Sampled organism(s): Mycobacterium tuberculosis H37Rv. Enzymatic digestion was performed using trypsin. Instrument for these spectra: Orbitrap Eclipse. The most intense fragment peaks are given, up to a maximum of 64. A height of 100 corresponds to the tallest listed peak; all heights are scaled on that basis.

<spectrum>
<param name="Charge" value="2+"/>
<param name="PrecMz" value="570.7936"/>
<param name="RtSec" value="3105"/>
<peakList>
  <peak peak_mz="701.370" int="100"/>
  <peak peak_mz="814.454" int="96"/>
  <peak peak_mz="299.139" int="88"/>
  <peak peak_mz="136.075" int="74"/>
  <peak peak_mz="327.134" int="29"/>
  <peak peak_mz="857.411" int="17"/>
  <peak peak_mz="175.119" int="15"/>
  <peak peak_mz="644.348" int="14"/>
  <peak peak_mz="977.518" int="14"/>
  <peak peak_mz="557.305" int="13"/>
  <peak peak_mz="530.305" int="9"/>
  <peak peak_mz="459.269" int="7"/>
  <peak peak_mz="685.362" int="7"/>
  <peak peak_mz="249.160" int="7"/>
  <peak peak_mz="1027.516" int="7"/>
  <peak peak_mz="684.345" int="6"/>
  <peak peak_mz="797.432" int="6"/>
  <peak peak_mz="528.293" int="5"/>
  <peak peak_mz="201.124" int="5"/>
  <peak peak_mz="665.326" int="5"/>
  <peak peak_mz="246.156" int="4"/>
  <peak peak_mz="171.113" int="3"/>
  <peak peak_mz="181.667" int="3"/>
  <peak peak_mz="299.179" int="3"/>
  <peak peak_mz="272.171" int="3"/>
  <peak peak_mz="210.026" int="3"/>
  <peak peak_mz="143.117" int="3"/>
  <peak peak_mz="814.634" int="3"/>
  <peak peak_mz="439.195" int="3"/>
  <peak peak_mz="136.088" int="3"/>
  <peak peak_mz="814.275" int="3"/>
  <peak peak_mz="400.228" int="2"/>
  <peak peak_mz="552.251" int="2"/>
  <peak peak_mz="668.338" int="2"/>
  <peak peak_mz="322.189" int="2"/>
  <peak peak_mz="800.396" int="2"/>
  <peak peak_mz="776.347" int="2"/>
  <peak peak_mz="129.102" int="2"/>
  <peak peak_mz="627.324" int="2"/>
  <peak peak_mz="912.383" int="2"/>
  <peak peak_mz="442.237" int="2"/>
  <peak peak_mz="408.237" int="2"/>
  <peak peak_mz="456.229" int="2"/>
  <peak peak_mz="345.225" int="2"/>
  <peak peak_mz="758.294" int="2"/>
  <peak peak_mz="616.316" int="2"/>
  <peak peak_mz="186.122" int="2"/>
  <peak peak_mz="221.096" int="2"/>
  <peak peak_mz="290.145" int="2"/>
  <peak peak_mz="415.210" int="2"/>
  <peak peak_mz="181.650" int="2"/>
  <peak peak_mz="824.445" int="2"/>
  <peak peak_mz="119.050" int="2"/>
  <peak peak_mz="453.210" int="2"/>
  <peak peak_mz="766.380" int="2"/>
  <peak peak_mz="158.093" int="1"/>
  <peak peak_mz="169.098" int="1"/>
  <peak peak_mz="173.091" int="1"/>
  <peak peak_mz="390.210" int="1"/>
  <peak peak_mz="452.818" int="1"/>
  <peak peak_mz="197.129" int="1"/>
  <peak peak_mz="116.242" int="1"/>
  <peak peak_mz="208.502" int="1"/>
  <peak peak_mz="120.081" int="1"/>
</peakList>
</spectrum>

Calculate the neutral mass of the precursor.
In daltons, 1139.573, from (m/z − 1.00728) × 2.

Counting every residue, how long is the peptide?
Residues: 10.

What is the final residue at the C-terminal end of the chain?
Arginine, R.

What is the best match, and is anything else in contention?
1) YYIGNANVAR (99%)

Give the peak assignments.
y1 at 175.12; y2 at 246.16; y3 at 345.23; y4 at 459.27; y5 at 530.31; y6 at 644.35; y7 at 701.37; y8 at 814.45; y9 at 977.52; b2 at 327.13; y1-NH3 at 158.09; y4-NH3 at 442.24; y6-NH3 at 627.32; y7-NH3 at 684.35; y8-NH3 at 797.43; a2 at 299.14; imm. Y at 136.08
Likely interfering peptide: IGIGDQPAVDR (2+), giving b2 at 171.11; y2 at 290.15; y5 at 557.31; y6 at 685.36; y7 at 800.40; y8 at 857.41; y10 at 1027.52